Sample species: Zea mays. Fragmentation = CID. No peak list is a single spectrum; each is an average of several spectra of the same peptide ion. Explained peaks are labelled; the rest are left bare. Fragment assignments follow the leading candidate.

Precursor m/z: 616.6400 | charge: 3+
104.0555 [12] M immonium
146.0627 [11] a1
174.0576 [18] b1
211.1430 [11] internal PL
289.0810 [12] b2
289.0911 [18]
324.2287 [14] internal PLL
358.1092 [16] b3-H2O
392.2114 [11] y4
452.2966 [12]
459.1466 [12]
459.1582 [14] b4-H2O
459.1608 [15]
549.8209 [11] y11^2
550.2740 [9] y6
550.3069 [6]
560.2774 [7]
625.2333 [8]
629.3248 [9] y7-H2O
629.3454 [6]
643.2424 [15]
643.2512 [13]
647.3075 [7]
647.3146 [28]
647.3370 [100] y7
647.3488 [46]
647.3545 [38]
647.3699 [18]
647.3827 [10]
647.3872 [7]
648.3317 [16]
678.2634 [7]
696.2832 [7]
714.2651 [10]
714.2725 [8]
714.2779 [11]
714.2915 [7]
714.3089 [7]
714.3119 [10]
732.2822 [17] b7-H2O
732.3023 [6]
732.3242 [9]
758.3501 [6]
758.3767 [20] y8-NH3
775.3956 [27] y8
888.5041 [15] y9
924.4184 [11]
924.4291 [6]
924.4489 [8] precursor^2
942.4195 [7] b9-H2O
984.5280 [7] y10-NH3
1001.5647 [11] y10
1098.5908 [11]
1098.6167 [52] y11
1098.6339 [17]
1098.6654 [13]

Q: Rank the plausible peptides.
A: [Acetyl]-MDSTTTAPLLQPSAASSK (0.99)

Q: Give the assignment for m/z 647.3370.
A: m/z 647.3370, ion y7, the last 7 residues (PSAASSK), charge 1+.

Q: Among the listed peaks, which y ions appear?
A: y4, y6, y7, y8, y9, y10 and y11.